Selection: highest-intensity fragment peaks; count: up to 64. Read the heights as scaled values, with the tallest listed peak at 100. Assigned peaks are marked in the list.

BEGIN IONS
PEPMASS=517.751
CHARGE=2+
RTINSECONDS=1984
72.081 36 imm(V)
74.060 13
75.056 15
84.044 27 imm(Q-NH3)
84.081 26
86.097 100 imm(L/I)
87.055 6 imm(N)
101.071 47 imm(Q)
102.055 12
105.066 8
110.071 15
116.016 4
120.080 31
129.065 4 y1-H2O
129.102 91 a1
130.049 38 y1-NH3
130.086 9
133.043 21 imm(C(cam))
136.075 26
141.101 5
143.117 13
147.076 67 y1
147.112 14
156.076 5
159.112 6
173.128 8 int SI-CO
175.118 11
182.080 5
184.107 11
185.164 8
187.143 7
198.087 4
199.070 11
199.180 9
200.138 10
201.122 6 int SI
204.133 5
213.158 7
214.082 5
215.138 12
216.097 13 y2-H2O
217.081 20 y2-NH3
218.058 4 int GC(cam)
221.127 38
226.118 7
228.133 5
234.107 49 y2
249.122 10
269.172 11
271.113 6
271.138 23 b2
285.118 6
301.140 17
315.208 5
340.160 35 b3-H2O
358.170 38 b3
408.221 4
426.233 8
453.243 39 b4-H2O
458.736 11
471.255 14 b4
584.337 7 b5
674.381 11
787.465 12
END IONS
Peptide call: (cam)-VNSILGC(cam)SQ (prob. 0.75)
Neutral mass: 1033.487 Da

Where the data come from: Sample conditions: material: lung. The peptides result from digestion with trypsin. Note that fragmentation was by HCD.